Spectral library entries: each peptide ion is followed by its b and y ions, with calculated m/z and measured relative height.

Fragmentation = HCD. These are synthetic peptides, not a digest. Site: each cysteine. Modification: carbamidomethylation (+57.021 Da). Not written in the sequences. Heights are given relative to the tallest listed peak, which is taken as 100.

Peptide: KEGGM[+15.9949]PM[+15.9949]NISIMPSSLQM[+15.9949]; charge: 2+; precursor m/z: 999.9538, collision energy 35
166.053	63	y1+
294.112	84	y2+
407.196	22	y3+
494.228	10	y4+
495.723	8	b9++
519.223	18	b5+
539.239	11	b10++
661.301	19	b12++
678.313	100	y6+
809.353	22	y7+
877.354	9	b8+
990.438	16	b9+
1077.470	7	b10+
1190.554	21	b11+
1321.595	17	b12+

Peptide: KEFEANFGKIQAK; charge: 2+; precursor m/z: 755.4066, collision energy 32
147.113	42	y1+
218.150	87	y2+
258.145	48	b2+
346.208	56	y3+
405.213	35	b3+
459.293	59	y4+
488.782	12	y9++
534.256	26	b4+
582.806	9	b10++
587.388	16	y5+
605.293	26	b5+
626.838	44	y11++
644.409	82	y6+
646.835	14	b11++
682.354	34	b12++
691.359	56	y12++
719.336	22	b6+
791.477	56	y7+
866.404	29	b7+
905.520	64	y8+
923.426	31	b8+
976.557	100	y9+
1051.521	35	b9+
1105.600	51	y10+
1164.605	36	b10+
1252.668	90	y11+
1292.663	23	b11+
1363.700	14	b12+
1381.711	43	y12+

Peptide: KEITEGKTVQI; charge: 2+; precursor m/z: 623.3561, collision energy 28
132.102	8	y1+
258.145	28	b2+
260.160	61	y2+
359.229	8	y3+
371.229	70	b3+
444.245	16	b8++
460.277	7	y4+
472.277	22	b4+
493.779	12	b9++
557.809	75	b10++
559.309	3	y10++
588.372	5	y5+
601.319	41	b5+
645.393	51	y6+
658.341	15	b6+
774.436	36	y7+
786.436	33	b7+
875.483	92	y8+
887.483	18	b8+
986.552	92	b9+
988.567	100	y9+
1114.610	11	b10+
1117.610	61	y10+

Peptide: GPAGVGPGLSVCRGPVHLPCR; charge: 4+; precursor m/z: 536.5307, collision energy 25
155.081	2	b2+
175.119	1	y1+
226.119	2	b3+
283.140	2	b4+
341.676	1	y5++
382.208	3	b5+
432.202	3	y3+
439.230	1	b6+
517.606	2	y13+++
536.283	100	b7+
536.613	29	y14+++
568.964	5	y15+++
571.307	1	b18+++
587.971	11	y16+++
620.994	2	y17+++
626.314	1	y10++
633.325	1	b14++
640.001	5	y18+++
663.680	5	y19+++
681.851	1	b15++
682.345	2	y5+
719.364	2	y12++
852.943	1	y15++
881.454	1	y16++

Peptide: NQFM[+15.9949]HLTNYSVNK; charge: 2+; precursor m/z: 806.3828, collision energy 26
147.113	20	y1+
243.109	61	b2+
261.156	100	y2+
360.224	25	y3+
390.177	35	b3+
447.256	44	y4+
537.213	23	b4+
610.320	22	y5+
611.798	11	y10++
674.271	21	b5+
685.332	59	y11++
724.362	36	y6+
749.361	12	y12++
787.356	37	b6+
825.410	69	y7+
888.403	9	b7+
938.494	58	y8+
1002.446	12	b8+
1075.553	60	y9+
1165.510	30	b9+
1222.589	37	y10+
1252.542	21	b10+
1351.610	20	b11+
1369.657	20	y11+

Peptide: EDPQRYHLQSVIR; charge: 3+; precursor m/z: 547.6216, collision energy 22
175.119	5	y1+
245.077	16	b2+
358.227	15	y6++
387.271	3	y3+
463.709	36	b7++
474.303	25	y4+
520.251	41	b8++
584.281	21	b9++
586.338	5	y9++
602.362	44	y5+
677.331	7	b11++
698.894	100	y11++
715.446	27	y6+
733.873	4	b12++
789.353	4	b6+
926.411	12	b7+

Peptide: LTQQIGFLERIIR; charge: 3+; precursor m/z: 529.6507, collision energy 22
175.119	1	y1+
215.139	24	b2+
279.198	1	y4++
343.198	2	b3+
343.719	1	y5++
400.261	3	y6++
471.256	5	b4+
473.795	3	y7++
502.306	38	y8++
558.848	23	y9++
584.340	5	b5+
622.877	45	y10++
641.362	1	b6+
686.907	100	y11++
737.430	33	y12++

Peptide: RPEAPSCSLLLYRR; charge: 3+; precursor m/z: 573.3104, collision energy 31
175.119	48	y1+
254.161	8	b2+
276.150	15	b5++
360.729	8	y5++
383.204	13	b3+
443.198	7	b8++
454.241	8	b4+
460.787	5	y7++
494.283	13	y3+
499.740	5	b9++
540.803	9	y8++
556.282	10	b10++
607.367	13	y4+
612.824	5	b11++
632.845	10	y10++
638.326	10	b6+
668.364	49	y11++
720.452	8	y5+
732.885	13	y12++
772.406	32	b13++
781.411	100	y13++
885.388	45	b8+
998.472	27	b9+
1111.556	6	b10+

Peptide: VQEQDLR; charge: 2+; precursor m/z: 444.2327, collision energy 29
175.119	11	y1+
228.134	23	b2+
266.148	2	y4++
288.203	17	y2+
357.177	3	b3+
394.698	7	y6++
403.230	11	y3+
531.289	21	y4+
660.331	100	y5+
788.390	16	y6+

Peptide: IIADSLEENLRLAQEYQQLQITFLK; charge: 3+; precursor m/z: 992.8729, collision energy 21
147.113	20	y1+
227.175	45	b2+
260.197	15	y2+
298.213	16	b3+
407.265	34	y3+
500.271	13	b5+
508.313	28	y4+
641.364	12	y10++
749.456	16	y6+
769.914	18	y12++
783.928	12	b14++
848.449	27	b15++
862.540	17	y7+
940.025	19	y15++
990.598	13	y8+
994.010	100	b17++
1058.039	22	b18++
1098.568	12	b10+
1114.582	16	b19++
1178.611	13	b20++
1182.632	35	y19++
1235.153	13	b21++
1239.174	14	y20++
1282.690	21	y21++
1340.203	13	y22++
1375.722	83	y23++
1438.790	14	b13+

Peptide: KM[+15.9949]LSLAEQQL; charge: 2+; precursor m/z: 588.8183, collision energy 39
132.102	54	y1+
260.160	28	y2+
276.138	24	b2+
295.173	5	b5++
330.691	5	b6++
389.222	25	b3+
459.242	4	b8++
476.254	26	b4+
589.338	94	b5+
660.375	100	b6+
789.417	35	b7+
917.476	10	b8+

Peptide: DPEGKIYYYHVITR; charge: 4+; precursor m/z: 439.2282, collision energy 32
175.119	31	y1+
213.087	12	b2+
244.663	2	y4++
276.167	24	y2+
313.193	59	y5++
342.130	2	b3+
389.251	94	y3+
394.724	37	y6++
399.151	2	b4+
471.594	3	y11+++
476.256	39	y7++
488.319	100	y4+
514.609	3	y12+++
546.959	6	y13+++
557.788	58	y8++
614.330	23	y9++
625.378	59	y5+
678.377	3	y10++
788.441	40	y6+
951.505	16	y7+
1114.568	6	y8+